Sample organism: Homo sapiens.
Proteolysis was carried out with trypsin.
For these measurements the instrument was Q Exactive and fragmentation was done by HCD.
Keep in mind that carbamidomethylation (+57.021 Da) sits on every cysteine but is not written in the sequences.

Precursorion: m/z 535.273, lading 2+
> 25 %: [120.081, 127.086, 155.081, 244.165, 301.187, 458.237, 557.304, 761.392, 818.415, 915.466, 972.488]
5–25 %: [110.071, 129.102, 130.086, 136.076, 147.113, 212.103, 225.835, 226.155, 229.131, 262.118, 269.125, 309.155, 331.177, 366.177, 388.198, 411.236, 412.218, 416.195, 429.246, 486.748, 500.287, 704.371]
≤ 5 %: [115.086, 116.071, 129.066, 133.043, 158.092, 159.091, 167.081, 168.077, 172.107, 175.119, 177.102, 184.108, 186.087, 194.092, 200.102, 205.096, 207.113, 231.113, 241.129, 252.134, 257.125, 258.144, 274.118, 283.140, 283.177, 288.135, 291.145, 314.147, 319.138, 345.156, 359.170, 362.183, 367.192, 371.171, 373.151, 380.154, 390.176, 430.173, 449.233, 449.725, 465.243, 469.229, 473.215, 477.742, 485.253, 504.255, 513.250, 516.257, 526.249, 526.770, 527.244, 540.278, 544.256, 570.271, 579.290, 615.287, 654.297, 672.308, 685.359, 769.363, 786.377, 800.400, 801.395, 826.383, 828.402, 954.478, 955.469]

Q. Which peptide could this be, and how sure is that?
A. PGPGGFGAQGPK
ID confidence: 99%

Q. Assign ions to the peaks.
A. imm F at 120.081; a2 at 127.086; internal GA at 129.066; y1-H2O at 129.102; y1-NH3 at 130.086; y1 at 147.113; b2 at 155.081; internal QG-CO at 158.092; internal AQ-CO at 172.107; internal GF-CO at 177.102; internal QG at 186.087; internal AQ at 200.102; internal GF at 205.096; internal GPG at 212.103; y2-H2O at 226.155; y2 at 244.165; b3 at 252.134; internal GAQ at 257.125; internal GGF at 262.118; internal GPGG at 269.125; internal QGP at 283.140; y3-H2O at 283.177; b4-H2O at 291.145; y3 at 301.187; b4 at 309.155; internal GAQG at 314.147; internal GGFG at 319.138; internal PGGF at 359.170; b5 at 366.177; y4-H2O at 411.236; y4-NH3 at 412.218; internal PGGFG at 416.195; y4 at 429.246; y10-NH3 2+ at 449.725; y10 2+ at 458.237; a6 at 485.253; y11 2+ at 486.748; y5 at 500.287; b6 at 513.250; y6-NH3 at 540.278; y6 at 557.304; b7 at 570.271; y7 at 704.371; y8 at 761.392; b9 at 769.363; y9-NH3 at 801.395; y9 at 818.415; b10 at 826.383; y10 at 915.466; y11-NH3 at 955.469; y11 at 972.488

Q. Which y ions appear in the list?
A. y1, y2, y3, y4, y5, y6, y7, y8, y9, y10 and y11.

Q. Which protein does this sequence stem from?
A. Heat shock 70 kDa protein 1A (HSPA1A, P0DMV8), residues 617 to 628.

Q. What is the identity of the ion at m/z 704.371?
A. Peak m/z 704.371 -> y7: the last 7 residues (FGAQGPK), charge 1+.